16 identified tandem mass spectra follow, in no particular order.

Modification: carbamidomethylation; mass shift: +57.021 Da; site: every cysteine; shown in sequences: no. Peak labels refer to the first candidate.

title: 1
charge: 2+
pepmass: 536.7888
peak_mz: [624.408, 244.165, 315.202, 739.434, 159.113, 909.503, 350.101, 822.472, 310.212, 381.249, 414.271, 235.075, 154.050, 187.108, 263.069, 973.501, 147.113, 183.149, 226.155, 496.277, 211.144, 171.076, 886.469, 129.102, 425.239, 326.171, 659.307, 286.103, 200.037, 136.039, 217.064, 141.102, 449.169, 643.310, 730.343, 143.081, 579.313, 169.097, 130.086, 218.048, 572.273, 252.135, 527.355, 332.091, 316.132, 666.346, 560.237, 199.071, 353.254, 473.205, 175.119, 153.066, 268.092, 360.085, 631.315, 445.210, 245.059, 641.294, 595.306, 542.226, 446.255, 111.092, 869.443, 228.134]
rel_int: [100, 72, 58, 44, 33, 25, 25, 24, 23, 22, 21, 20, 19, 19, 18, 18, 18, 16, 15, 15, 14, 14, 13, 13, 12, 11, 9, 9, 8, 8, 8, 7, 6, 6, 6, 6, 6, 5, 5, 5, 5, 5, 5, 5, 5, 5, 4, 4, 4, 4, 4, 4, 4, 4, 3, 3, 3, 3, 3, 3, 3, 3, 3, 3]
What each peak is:
- 624.408: y6
- 244.165: y2
- 315.202: y3
- 739.434: y7
- 159.113: a2
- 909.503: y9-CH4SO
- 350.101: int SM(ox)D
- 822.472: y8-CH4SO
- 310.212: int PIV
- 381.249: int PIVA
- 414.271: y4
- 235.075: int SM(ox)
- 187.108: b2
- 263.069: int M(ox)D
- 973.501: y9
- 147.113: y1
- 183.149: int PI-CO
- 226.155: y2-H2O
- 211.144: int PI
- 886.469: y8
- 129.102: y1-H2O
- 425.239: int DPIV
- 326.171: int DPI
- 659.307: b6
- 217.064: int SM(ox)-H2O
- 449.169: b4
- 169.097: b2-H2O
- 130.086: y1-NH3
- 527.355: y5
- 332.091: int SM(ox)D-H2O
- 316.132: b3-H2O
- 473.205: int M(ox)DPI
- 631.315: a6
- 641.294: b6-H2O
- 595.306: b6-CH4SO
- 869.443: y8-NH3
Matches:
  VSM(ox)DPIVAPK, probability 99%

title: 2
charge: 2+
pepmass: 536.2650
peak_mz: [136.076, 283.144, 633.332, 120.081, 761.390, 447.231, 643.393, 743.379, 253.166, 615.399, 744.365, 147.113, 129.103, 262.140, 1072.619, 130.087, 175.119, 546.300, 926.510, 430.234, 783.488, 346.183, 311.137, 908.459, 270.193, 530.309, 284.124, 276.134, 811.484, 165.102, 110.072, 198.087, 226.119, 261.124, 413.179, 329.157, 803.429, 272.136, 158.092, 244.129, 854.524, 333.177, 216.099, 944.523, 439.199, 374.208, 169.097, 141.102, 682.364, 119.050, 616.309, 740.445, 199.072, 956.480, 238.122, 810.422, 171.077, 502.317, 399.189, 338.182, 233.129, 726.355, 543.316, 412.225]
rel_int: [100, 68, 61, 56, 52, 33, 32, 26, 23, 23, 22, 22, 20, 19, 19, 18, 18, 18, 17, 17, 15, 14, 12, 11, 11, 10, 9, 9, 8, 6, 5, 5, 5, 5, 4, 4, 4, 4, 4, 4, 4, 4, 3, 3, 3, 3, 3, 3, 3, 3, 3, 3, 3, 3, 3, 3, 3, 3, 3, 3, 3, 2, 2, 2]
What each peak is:
- 136.076: imm(Y)
- 283.144: a2
- 633.332: y6
- 120.081: imm(F)
- 761.390: y7
- 447.231: y4
- 743.379: y7-H2O
- 744.365: y7-NH3
- 175.119: y1
- 546.300: y5
- 346.183: y3
- 311.137: b2
- 908.459: y8
- 276.134: int FQ
- 198.087: int QS-H2O
- 329.157: y3-NH3
- 272.136: y2-NH3
- 158.092: y1-NH3
- 216.099: int QS
- 439.199: b3
- 616.309: y6-NH3
Matches:
  YFQSVTGNR, probability 99%

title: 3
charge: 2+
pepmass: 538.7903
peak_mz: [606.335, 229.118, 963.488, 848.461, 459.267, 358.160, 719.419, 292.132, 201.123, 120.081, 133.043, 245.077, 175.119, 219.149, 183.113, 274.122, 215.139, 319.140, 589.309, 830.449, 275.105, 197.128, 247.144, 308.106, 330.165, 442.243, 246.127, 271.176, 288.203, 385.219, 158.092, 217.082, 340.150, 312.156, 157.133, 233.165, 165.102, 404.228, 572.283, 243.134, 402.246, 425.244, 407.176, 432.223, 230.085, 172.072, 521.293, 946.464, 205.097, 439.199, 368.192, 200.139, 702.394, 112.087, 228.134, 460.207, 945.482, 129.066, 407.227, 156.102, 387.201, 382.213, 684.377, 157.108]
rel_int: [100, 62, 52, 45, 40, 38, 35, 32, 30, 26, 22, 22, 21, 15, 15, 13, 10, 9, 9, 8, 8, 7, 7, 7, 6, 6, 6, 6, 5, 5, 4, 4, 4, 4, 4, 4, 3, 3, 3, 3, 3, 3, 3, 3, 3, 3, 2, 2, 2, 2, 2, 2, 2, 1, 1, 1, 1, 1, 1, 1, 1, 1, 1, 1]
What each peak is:
- 606.335: y5
- 229.118: b2
- 963.488: y8
- 848.461: y7
- 459.267: y4
- 358.160: b3
- 719.419: y6
- 201.123: a2
- 120.081: imm(F)
- 245.077: int DE
- 175.119: y1
- 215.139: int EI-CO
- 319.140: int FGN
- 589.309: y5-NH3
- 830.449: y7-H2O
- 330.165: a3
- 442.243: y4-NH3
- 271.176: y2-NH3
- 288.203: y2
- 385.219: y3-NH3
- 158.092: y1-NH3
- 217.082: int DE-CO
- 340.150: b3-H2O
- 243.134: int EI
- 402.246: y3
- 432.223: int IFGN
- 172.072: int GN
- 946.464: y8-NH3
- 205.097: int FG
- 200.139: int NL-CO
- 702.394: y6-NH3
- 112.087: imm(R-NH3)
- 228.134: int NL
- 945.482: y8-H2O
- 157.108: y1-H2O
Matches:
  IDEIFGNLR, probability 99%

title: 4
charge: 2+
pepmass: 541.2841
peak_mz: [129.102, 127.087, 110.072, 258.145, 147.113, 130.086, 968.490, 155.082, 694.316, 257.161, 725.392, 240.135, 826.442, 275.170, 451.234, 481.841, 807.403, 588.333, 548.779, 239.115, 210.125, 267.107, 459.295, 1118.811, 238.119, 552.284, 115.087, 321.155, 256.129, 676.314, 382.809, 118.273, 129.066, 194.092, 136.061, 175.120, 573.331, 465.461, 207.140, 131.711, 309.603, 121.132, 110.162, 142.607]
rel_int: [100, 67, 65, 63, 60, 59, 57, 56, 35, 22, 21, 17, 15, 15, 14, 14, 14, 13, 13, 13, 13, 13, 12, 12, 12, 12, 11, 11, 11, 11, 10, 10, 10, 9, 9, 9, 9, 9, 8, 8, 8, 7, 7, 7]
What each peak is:
- 129.102: y1-H2O
- 127.087: a2
- 110.072: imm(H)
- 258.145: y2-NH3
- 147.113: y1
- 130.086: y1-NH3
- 155.082: b2
- 694.316: b7
- 257.161: y2-H2O
- 725.392: y6
- 826.442: y7
- 275.170: y2
- 451.234: int HEAI
- 807.403: b8
- 588.333: y5
- 239.115: int TH
- 267.107: int HE
- 459.295: y4
- 238.119: b3-H2O
- 256.129: b3
- 676.314: b7-H2O
Matches:
  GPTTHEAIQK, probability 99%

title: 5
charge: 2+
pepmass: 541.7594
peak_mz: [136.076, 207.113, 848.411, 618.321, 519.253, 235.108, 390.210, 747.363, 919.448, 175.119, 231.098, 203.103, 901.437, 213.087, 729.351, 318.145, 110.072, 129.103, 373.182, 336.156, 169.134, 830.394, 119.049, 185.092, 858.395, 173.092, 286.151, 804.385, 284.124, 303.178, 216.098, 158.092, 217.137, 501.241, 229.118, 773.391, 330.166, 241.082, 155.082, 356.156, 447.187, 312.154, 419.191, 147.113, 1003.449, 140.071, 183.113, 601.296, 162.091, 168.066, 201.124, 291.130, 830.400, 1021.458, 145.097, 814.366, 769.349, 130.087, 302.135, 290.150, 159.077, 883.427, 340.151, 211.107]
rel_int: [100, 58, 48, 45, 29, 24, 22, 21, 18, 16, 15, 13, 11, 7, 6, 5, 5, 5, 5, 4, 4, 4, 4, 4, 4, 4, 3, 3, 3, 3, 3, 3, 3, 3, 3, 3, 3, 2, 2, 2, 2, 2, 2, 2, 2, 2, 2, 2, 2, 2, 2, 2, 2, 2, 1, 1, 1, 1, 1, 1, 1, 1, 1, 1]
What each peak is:
- 136.076: imm(Y)
- 207.113: a2
- 848.411: y7
- 618.321: y5
- 519.253: y4
- 235.108: b2
- 390.210: y3
- 747.363: y6
- 919.448: y8
- 175.119: y1
- 231.098: int TE
- 203.103: int TE-CO
- 901.437: y8-H2O
- 213.087: int TE-H2O
- 729.351: y6-H2O
- 318.145: b3-H2O
- 373.182: y3-NH3
- 336.156: b3
- 173.092: int AT
- 286.151: y2-NH3
- 284.124: int ATE-H2O
- 303.178: y2
- 216.098: int SQ
- 158.092: y1-NH3
- 501.241: y4-H2O
- 229.118: int EV
- 330.166: int TEV
- 155.082: int AT-H2O
- 447.187: b4-H2O
- 312.154: int TEV-H2O
- 601.296: y5-NH3
- 201.124: int EV-CO
- 830.400: y7-H2O
- 145.097: int AT-CO
- 302.135: int ATE
- 211.107: int EV-H2O
Matches:
  YATEVESQR, probability 99%

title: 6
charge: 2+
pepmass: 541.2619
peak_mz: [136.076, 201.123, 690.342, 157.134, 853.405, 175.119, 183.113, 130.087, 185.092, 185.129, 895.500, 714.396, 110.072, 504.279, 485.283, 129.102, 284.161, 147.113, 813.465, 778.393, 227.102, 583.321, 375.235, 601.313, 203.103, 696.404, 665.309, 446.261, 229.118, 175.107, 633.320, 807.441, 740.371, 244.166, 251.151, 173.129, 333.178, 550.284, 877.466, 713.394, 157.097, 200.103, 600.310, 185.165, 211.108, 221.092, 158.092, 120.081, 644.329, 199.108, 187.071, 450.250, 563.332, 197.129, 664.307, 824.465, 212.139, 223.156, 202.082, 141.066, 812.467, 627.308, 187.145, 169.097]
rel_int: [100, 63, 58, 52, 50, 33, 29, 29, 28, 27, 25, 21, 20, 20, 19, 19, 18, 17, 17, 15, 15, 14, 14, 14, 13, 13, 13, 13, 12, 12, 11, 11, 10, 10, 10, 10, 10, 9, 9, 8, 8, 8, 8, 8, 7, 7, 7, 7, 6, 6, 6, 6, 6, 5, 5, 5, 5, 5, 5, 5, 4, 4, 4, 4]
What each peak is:
- 136.076: imm(Y)
- 201.123: a2
- 690.342: y6
- 853.405: y7
- 175.119: y1
- 504.279: y4
- 375.235: y3
- 229.118: b2
- 633.320: y5
- 211.108: b2-H2O
- 158.092: y1-NH3
Matches:
  EVYGEESLR, probability 99%

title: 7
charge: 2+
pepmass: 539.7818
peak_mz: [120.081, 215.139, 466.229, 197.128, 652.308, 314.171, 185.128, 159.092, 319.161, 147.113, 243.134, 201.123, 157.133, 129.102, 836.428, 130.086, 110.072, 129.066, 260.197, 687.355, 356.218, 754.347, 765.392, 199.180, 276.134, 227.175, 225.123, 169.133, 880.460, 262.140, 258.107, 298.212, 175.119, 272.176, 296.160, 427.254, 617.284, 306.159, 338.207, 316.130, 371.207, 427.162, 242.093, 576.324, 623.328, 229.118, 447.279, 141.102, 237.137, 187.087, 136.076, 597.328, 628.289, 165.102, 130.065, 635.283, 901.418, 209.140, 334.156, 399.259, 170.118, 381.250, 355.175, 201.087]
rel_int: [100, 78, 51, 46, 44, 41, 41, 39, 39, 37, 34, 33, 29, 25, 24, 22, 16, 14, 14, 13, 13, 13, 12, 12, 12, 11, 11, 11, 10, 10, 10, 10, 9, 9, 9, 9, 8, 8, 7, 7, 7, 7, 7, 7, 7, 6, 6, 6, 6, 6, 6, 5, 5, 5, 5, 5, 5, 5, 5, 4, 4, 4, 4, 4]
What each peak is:
- 120.081: imm(F)
- 215.139: a2
- 466.229: y4
- 652.308: y5
- 314.171: b3
- 185.128: int IA
- 159.092: imm(W)
- 319.161: y3
- 147.113: y1
- 243.134: b2
- 157.133: int IA-CO
- 129.102: y1-H2O
- 836.428: y7
- 130.086: y1-NH3
- 765.392: y6
- 225.123: b2-H2O
- 262.140: y2
- 298.212: int IAL
- 296.160: b3-H2O
- 427.254: b4
- 306.159: int WF-CO
- 371.207: int ALW
- 635.283: y5-NH3
- 334.156: int WF
- 399.259: a4
Matches:
  EIALWFGDK, probability 99%

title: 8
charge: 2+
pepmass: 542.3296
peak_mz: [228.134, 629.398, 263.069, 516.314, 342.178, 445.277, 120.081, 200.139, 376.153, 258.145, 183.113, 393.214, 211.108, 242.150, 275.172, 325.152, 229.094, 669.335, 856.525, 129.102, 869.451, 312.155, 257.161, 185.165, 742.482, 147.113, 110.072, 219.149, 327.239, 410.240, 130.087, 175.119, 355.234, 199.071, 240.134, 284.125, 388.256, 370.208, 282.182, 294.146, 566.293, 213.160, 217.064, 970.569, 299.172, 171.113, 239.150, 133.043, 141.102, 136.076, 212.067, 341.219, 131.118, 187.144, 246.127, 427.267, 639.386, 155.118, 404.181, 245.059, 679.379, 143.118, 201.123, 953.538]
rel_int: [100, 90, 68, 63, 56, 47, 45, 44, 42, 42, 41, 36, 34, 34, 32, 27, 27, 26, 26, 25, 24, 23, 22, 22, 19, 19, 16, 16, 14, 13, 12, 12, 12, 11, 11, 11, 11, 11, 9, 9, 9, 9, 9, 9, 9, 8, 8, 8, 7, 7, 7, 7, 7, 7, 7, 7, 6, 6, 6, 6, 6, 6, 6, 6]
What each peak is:
- 228.134: b2
- 629.398: y6
- 516.314: y5
- 342.178: b3
- 445.277: y4
- 200.139: a2
- 258.145: y2-NH3
- 211.108: b2-NH3
- 242.150: int LQ
- 275.172: y2
- 325.152: b3-NH3
- 229.094: int NN
- 856.525: y8
- 129.102: y1-H2O
- 257.161: y2-H2O
- 742.482: y7
- 147.113: y1
- 130.087: y1-NH3
- 355.234: int ILAG
- 388.256: y3
- 370.208: int AGLQ
- 970.569: y9
- 299.172: int GLQ
- 171.113: int GL
- 341.219: int NIL
- 427.267: y4-H2O
- 639.386: b6
- 679.379: b7-NH3
- 143.118: int GL-CO
- 953.538: y9-NH3
Matches:
  LNNILAGLQK, probability 99%

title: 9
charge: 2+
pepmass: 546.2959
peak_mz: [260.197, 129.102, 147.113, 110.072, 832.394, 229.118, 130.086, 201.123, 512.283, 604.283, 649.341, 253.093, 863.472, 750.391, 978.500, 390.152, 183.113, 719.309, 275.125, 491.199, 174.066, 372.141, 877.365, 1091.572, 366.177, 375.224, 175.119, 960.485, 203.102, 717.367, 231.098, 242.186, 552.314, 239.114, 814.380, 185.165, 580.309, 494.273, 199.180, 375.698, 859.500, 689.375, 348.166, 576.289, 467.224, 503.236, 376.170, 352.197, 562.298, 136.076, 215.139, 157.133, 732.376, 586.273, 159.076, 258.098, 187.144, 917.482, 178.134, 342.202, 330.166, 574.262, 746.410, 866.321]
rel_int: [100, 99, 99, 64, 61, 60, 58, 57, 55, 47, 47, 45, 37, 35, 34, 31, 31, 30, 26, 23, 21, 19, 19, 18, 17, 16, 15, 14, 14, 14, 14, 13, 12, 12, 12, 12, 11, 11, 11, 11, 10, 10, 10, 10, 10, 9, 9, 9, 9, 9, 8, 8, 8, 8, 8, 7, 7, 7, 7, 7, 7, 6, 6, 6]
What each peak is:
- 260.197: y2
- 129.102: y1-H2O
- 147.113: y1
- 110.072: imm(H)
- 832.394: b7
- 229.118: b2
- 130.086: y1-NH3
- 201.123: a2
- 512.283: y4
- 649.341: y5
- 253.093: int HD
- 863.472: y7
- 750.391: y6
- 978.500: y8
- 390.152: int HHD
- 275.125: int HH
- 491.199: int THHD
- 366.177: int HDL
- 375.224: y3
- 960.485: y8-H2O
- 717.367: b6
- 242.186: y2-H2O
- 552.314: a5
- 239.114: int TH
- 814.380: b7-H2O
- 580.309: b5
- 494.273: y4-H2O
- 375.698: y6++
- 689.375: a6
- 467.224: int DLTH
- 503.236: int HHDL
- 376.170: int THH
- 352.197: int LTH
- 562.298: b5-H2O
- 215.139: int LT
- 732.376: y6-H2O
- 187.144: int LT-CO
- 342.202: b3
- 330.166: int DLT
Matches:
  LDLTHHDLK, probability 99%

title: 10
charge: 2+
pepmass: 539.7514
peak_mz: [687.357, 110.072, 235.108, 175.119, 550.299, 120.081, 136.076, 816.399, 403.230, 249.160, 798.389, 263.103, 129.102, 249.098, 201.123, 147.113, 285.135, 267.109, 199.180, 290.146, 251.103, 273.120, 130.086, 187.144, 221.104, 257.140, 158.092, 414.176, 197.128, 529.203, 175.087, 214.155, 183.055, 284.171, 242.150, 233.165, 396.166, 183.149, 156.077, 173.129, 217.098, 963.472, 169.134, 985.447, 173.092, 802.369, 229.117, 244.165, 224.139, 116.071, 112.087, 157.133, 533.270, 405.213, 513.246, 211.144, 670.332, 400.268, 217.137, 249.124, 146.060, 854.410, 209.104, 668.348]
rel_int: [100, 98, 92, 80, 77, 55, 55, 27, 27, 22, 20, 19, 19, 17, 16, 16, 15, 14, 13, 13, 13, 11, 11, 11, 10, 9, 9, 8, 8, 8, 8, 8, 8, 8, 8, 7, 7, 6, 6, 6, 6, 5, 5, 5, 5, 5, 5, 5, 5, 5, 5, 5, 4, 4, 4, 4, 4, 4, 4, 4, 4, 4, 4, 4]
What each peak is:
- 687.357: y5
- 110.072: imm(H)
- 235.108: a2
- 175.119: y1
- 550.299: y4
- 120.081: imm(F)
- 816.399: y6
- 403.230: y3
- 798.389: y6-H2O
- 263.103: b2
- 249.098: int EH-H2O
- 201.123: int ID-CO
- 285.135: int HF
- 267.109: int EH
- 290.146: y2
- 273.120: y2-NH3
- 257.140: int HF-CO
- 158.092: y1-NH3
- 414.176: int FEH
- 529.203: b4
- 396.166: int FEH-H2O
- 963.472: y7
- 229.117: int ID
- 112.087: imm(R-NH3)
- 533.270: y4-NH3
- 513.246: int HFID
- 670.332: y5-NH3
Matches:
  DFEHFIDR, probability 99%

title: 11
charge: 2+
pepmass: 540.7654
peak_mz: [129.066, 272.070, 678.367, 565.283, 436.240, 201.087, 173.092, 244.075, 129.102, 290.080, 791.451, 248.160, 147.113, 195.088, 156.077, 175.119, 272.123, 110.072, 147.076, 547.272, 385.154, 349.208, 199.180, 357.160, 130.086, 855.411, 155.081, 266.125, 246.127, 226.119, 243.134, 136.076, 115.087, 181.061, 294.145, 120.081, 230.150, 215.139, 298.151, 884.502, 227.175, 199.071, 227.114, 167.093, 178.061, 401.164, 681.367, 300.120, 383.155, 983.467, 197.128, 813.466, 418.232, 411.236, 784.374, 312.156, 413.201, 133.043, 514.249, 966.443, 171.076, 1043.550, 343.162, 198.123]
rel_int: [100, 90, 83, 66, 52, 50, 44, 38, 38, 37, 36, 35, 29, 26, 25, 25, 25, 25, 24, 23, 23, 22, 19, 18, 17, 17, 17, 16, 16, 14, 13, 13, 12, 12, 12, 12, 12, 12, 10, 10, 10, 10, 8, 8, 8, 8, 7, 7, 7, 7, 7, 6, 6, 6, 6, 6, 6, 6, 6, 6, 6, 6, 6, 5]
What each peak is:
- 272.070: b2-H2O
- 678.367: y6
- 565.283: y5
- 436.240: y4
- 129.102: y1-H2O
- 290.080: b2
- 791.451: y7
- 248.160: y2
- 147.113: y1
- 547.272: y5-H2O
- 385.154: b3-H2O
- 349.208: y3
- 130.086: y1-NH3
- 230.150: y2-H2O
- 418.232: y4-H2O
- 133.043: imm(C(cam))
Matches:
  ECIIESTTK, probability 99%

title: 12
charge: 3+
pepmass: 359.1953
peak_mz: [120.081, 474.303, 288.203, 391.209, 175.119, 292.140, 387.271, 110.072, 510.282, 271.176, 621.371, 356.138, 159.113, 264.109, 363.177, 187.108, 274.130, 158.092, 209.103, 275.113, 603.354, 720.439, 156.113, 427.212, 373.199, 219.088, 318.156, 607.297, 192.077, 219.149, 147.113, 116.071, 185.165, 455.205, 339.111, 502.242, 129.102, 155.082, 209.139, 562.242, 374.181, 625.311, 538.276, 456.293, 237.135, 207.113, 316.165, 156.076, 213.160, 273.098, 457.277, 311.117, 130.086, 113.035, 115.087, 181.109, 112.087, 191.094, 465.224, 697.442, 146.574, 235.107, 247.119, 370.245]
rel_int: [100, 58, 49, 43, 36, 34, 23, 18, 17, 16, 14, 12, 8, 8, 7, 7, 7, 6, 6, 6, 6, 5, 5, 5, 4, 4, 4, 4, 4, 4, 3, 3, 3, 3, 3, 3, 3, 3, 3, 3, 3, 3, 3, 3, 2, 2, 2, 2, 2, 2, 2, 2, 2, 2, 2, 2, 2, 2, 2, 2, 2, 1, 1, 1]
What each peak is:
- 120.081: imm(F)
- 474.303: y4
- 288.203: y2
- 391.209: b4-CH4SO
- 175.119: y1
- 292.140: b3-CH4SO
- 387.271: y3
- 110.072: imm(H)
- 271.176: y2-NH3
- 621.371: y5
- 356.138: b3
- 159.113: int SV-CO
- 187.108: int SV
- 158.092: y1-NH3
- 209.103: int AH
- 720.439: y6
- 427.212: a4
- 185.165: int VL-CO
- 455.205: b4
- 155.082: b2-CH4SO
- 209.139: int HV-CO
- 625.311: b6-CH4SO
- 538.276: b5-CH4SO
- 456.293: y4-H2O
- 237.135: int HV
- 207.113: int FS-CO
- 213.160: int VL
- 457.277: y4-NH3
- 181.109: int AH-CO
- 112.087: imm(R-NH3)
- 235.107: int FS
- 370.245: y3-NH3
Matches:
  M(ox)AHVFSVLR, probability 95%

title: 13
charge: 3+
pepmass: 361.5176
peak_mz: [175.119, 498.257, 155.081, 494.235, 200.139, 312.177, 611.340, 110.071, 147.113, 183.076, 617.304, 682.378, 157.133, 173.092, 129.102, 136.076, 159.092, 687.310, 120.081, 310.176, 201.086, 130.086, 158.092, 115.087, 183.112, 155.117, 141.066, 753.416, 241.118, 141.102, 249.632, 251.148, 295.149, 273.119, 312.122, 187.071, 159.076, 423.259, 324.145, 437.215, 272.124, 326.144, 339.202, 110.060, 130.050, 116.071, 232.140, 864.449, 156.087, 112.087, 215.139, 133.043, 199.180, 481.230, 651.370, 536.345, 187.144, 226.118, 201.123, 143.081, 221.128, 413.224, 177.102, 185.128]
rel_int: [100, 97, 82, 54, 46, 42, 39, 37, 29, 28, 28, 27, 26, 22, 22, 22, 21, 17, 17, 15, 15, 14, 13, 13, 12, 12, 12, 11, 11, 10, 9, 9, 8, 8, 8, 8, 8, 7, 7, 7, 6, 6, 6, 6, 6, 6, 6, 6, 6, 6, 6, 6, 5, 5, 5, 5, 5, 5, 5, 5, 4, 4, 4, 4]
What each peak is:
- 175.119: y1
- 498.257: y3
- 312.177: y2
- 611.340: y4
- 110.071: imm(H)
- 183.076: b2-H2O
- 682.378: y5
- 157.133: int AI-CO
- 173.092: a2
- 159.092: imm(W)
- 201.086: b2
- 158.092: y1-NH3
- 115.087: int AA-CO
- 753.416: y6
- 241.118: y3-NH3++
- 249.632: y3++
- 295.149: y2-NH3
- 312.122: b3-H2O
- 324.145: int WH
- 272.124: int AEA
- 864.449: y7-H2O
- 112.087: imm(R-NH3)
- 481.230: y3-NH3
- 143.081: int AA
- 185.128: int AI
Matches:
  EAEAAIWHR, probability 99%

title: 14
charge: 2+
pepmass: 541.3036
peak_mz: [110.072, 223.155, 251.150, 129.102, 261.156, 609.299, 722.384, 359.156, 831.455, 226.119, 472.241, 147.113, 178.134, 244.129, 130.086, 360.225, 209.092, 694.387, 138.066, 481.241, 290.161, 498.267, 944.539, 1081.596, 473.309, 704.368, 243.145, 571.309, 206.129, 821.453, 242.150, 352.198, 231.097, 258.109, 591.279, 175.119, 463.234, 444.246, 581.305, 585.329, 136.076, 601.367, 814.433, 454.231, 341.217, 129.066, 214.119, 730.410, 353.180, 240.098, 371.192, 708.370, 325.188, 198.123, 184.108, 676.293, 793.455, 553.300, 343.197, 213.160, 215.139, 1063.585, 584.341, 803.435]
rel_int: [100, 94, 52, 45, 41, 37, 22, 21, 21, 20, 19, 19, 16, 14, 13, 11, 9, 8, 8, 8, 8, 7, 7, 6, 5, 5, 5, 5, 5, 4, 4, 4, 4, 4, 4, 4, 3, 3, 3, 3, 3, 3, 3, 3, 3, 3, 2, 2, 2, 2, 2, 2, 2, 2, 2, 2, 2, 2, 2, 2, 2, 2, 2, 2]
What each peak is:
- 110.072: imm(H)
- 223.155: a2
- 251.150: b2
- 129.102: y1-H2O
- 261.156: y2
- 609.299: b5
- 722.384: b6
- 359.156: int TEQ
- 831.455: y7
- 472.241: int ITEQ
- 147.113: y1
- 244.129: y2-NH3
- 130.086: y1-NH3
- 360.225: y3
- 694.387: a6
- 481.241: b4
- 944.539: y8
- 1081.596: precursor
- 473.309: y4
- 704.368: b6-H2O
- 243.145: y2-H2O
- 821.453: b7
- 242.150: int QL
- 352.198: b3
- 231.097: int TE
- 258.109: int EQ
- 463.234: b4-H2O
- 581.305: a5
- 601.367: y5
- 814.433: y7-NH3
- 341.217: int QLV
- 214.119: int VN
- 730.410: y6
- 353.180: b6-NH3++
- 240.098: int EQ-H2O
- 371.192: int EQL
- 793.455: a7
- 343.197: y3-NH3
- 213.160: int LV
- 215.139: int IT
- 584.341: y5-NH3
- 803.435: b7-H2O
Matches:
  HITEQLVNK, probability 99%

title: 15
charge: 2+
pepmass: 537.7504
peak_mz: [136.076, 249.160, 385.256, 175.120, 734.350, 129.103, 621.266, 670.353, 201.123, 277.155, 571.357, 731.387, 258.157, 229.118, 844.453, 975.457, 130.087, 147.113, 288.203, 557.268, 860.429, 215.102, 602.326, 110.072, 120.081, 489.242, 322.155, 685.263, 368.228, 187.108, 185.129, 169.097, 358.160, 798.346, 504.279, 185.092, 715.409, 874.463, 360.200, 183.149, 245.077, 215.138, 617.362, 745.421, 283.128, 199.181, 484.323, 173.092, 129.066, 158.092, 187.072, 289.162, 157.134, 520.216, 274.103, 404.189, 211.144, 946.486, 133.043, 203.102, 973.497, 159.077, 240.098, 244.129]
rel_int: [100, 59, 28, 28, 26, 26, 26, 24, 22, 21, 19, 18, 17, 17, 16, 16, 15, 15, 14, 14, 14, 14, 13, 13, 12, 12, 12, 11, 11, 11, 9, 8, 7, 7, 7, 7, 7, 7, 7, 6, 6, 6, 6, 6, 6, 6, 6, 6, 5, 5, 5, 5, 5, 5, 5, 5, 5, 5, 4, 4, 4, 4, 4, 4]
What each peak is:
- 136.076: imm(Y)
- 249.160: a2
- 175.120: y1
- 734.350: y6-CH4SO
- 621.266: y5-CH4SO
- 277.155: b2
- 258.157: y2-CH4SO
- 322.155: y2
- 685.263: y5
- 798.346: y6
- 158.092: y1-NH3
- 520.216: y4-CH4SO
Matches:
  YLITM(ox)DM(ox)R, probability 99%

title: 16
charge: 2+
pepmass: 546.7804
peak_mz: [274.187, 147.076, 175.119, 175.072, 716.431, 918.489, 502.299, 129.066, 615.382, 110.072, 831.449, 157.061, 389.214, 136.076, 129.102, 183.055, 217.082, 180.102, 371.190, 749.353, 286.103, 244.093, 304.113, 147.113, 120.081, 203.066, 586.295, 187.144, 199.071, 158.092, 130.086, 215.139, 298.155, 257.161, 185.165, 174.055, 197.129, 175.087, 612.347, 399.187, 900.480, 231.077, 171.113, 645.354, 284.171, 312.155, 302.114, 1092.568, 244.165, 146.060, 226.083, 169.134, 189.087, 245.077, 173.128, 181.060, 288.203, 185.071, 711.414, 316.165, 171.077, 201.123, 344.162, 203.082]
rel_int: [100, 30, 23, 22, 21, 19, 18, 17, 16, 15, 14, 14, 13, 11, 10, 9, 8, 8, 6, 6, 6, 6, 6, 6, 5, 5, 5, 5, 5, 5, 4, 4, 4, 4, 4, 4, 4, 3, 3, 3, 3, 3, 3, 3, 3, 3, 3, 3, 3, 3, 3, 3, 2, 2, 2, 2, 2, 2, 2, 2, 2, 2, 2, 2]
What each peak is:
- 274.187: y2
- 147.076: a2
- 175.119: y1
- 175.072: b2
- 716.431: y6
- 918.489: y8
- 502.299: y4
- 615.382: y5
- 157.061: b2-H2O
- 389.214: y3
- 217.082: int DT
- 286.103: int SDT-H2O
- 244.093: b3-H2O
- 304.113: int SDT
- 203.066: int SD
- 187.144: int TL-CO
- 199.071: int DT-H2O
- 158.092: y1-NH3
- 215.139: int TL
- 257.161: y2-NH3
- 197.129: int TL-H2O
- 900.480: y8-H2O
- 189.087: int DT-CO
Matches:
  SSSDTLIDVR, probability 99%

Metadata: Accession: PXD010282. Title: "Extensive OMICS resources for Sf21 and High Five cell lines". Organisms in this study: Spodoptera frugiperda and Trichoplusia ni. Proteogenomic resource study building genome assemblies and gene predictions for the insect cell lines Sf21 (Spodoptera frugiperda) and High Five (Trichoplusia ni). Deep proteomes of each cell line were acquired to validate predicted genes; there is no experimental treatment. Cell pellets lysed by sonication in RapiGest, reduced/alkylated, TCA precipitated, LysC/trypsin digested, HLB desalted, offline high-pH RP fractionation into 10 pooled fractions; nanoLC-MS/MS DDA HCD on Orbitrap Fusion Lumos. Proteolysis: trypsin. Where isotope peaks gave a fragment's charge, it was converted to its singly charged m/z.